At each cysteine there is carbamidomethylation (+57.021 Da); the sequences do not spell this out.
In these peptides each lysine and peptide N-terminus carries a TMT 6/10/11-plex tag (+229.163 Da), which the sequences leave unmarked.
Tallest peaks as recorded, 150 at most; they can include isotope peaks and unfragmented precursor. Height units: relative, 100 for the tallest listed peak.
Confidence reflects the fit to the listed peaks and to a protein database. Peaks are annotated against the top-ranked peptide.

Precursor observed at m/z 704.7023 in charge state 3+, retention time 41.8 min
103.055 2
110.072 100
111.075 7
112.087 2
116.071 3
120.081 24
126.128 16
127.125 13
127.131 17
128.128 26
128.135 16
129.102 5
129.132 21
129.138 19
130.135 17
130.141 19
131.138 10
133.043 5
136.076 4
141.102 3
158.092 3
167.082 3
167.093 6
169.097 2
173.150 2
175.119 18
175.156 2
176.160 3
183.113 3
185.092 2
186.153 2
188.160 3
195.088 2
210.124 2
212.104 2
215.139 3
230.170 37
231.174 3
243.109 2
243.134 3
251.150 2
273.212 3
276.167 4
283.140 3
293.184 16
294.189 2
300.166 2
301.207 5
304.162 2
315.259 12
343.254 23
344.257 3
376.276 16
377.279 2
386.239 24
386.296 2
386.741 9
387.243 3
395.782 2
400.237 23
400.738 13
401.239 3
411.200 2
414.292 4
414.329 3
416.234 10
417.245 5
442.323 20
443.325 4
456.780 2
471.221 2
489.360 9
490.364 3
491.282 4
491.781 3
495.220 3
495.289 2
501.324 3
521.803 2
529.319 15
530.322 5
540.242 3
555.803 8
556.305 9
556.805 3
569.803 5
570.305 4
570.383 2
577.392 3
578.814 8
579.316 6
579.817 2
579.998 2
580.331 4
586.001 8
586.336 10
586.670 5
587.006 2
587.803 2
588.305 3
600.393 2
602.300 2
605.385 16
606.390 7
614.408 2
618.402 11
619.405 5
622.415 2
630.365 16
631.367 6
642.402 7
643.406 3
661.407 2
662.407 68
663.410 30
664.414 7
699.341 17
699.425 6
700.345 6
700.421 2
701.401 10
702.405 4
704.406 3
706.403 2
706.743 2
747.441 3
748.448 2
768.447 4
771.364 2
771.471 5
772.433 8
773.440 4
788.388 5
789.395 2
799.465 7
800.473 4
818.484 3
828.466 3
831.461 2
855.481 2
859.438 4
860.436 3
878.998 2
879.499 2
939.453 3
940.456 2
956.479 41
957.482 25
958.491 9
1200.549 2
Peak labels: none
Putative IDs: none found
Measured neutral mass: 2111.085 Da

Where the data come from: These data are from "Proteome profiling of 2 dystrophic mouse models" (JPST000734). The sample analysed here came from Mus musculus. Proteins were cut into peptides with trypsin. The instrument was Q Exactive, and the fragmentation method was HCD.